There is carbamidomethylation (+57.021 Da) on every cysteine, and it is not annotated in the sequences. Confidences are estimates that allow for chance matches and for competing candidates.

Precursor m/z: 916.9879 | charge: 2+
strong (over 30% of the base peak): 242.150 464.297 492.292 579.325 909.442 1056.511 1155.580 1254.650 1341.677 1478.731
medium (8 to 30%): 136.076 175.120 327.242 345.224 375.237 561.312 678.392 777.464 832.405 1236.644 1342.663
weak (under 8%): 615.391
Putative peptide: LGAIHSVVFGGFSADSLR (confidence 0.99)
PTMs: none
Calculated monoisotopic mass: 1831.9581 Da
Explained intensity: 91%
Bond coverage: 9 of 17
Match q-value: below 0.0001
Measured neutral mass: 1831.961 Da
Residues the ladder does not order: L1-A3, G10-D15, S16-L17
Peaks accounted for: y1 (175.120), b3 (242.150), y3 (375.237), a5 (464.297), b5 (492.292), b6-H2O (561.312), b6 (579.325), b7 (678.392), b8 (777.464), y9 (909.442), y10 (1056.511), y11 (1155.580), y12-H2O (1236.644), y12 (1254.650), y13 (1341.677), y14 (1478.731)

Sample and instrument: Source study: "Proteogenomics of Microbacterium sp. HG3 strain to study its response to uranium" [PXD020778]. Sample source (organism): Microbacterium sp. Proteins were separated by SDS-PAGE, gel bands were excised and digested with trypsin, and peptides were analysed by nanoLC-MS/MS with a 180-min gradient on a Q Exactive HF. Experimental condition: strain: HG3. Protein cleavage by trypsin. Note that the instrument was Q Exactive HF.